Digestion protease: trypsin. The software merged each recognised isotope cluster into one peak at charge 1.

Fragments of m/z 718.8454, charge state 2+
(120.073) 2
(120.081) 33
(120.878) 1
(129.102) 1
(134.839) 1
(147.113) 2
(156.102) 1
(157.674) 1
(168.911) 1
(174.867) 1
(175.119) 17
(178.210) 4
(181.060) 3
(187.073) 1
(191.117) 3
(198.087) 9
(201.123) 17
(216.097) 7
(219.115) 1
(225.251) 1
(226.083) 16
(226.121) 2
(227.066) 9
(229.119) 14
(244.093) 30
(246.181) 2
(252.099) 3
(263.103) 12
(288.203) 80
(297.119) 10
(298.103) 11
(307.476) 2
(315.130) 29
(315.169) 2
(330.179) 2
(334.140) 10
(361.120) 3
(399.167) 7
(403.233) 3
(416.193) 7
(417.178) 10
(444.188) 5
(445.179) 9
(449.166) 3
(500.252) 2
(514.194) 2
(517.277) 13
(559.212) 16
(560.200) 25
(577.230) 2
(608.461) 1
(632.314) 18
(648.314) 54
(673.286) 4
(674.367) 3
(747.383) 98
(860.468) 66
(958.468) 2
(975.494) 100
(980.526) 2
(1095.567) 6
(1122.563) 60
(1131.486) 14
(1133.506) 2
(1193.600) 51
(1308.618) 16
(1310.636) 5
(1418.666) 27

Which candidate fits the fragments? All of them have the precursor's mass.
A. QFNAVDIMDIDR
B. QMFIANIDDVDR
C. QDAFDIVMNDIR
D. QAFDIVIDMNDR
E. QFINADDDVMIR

The answer is C, QDAFDIVMNDIR.

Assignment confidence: firm
Peak identities: 175.12 [y1], 288.20 [y2], 403.23 [y3], 517.28 [y4], 648.31 [y5], 747.38 [y6], 860.47 [y7], 975.49 [y8], 1122.56 [y9], 1193.60 [y10], 1308.62 [y11], 244.09 [b2], 315.13 [b3], 577.23 [b5], 500.25 [y4-NH3], 958.47 [y8-NH3], 226.08 [b2-H2O], 227.07 [b2-NH3], 297.12 [b3-H2O], 298.10 [b3-NH3], 444.19 [b4-H2O], 559.21 [b5-H2O], 560.20 [b5-NH3], 673.29 [b6-NH3], 1131.49 [b10-H2O], 216.10 [a2], 187.07 [int. DA], 191.12 [int. AF-CO], 201.12 [int. DI-CO], 219.12 [int. AF], 229.12 [int. DI], 263.10 [int. FD], 334.14 [int. DAF], 361.12 [int. MND], 449.17 [int. DAFD], 120.08 [immonium F]